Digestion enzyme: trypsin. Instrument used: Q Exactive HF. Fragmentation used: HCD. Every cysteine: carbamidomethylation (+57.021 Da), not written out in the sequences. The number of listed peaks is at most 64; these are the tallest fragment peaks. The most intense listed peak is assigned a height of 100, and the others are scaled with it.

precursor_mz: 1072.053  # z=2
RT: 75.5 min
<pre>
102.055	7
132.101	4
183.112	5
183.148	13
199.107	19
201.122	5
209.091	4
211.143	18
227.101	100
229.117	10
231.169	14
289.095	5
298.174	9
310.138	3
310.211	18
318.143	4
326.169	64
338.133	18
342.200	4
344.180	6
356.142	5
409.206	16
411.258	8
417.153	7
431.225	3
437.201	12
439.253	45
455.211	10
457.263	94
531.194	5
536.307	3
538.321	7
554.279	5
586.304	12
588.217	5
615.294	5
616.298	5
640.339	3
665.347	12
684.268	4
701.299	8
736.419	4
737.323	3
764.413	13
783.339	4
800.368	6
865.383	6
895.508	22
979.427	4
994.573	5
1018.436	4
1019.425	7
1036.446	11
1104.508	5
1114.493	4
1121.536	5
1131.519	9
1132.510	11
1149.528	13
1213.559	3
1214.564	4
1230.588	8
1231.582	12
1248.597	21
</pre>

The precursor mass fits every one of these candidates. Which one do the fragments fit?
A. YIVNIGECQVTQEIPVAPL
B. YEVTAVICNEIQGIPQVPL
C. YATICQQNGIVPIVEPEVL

Option C: YATICQQNGIVPIVEPEVL. Matched b and y fragment ions: 1 for A, 1 for B and 12 for C.

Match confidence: 99%
Fragment annotation: {"Imm-E": 102.055, "y1": 132.101, "int. PI-CO": 183.148, "int. EP-CO": 199.107, "int. VE-CO": 201.122, "int. EP-H2O": 209.091, "int. PI": 211.143, "int. EP": 227.101, "int. VE": 229.117, "y2": 231.169, "int. CQ": 289.095, "int. IVP": 310.211, "b3-H2O": 318.143, "int. VEP": 326.169, "int. EPE-H2O": 338.133, "y3-H2O": 342.200, "int. EPE": 356.142, "int. CQQ": 417.153, "b4-H2O": 431.225, "y4-H2O": 439.253, "int. VEPE": 455.211, "y4": 457.263, "int. CQQN": 531.194, "int. PIVEP": 536.307, "y5": 586.304, "int. PIVEPE": 665.347, "b6": 737.323, "b7": 865.383, "y8": 895.508, "b8": 979.427, "y9": 994.573, "b9-H2O": 1018.436, "b9-NH3": 1019.425, "b9": 1036.446, "a10": 1121.536, "b10-H2O": 1131.519, "b10-NH3": 1132.510, "b10": 1149.528, "b11-H2O": 1230.588, "b11": 1248.597}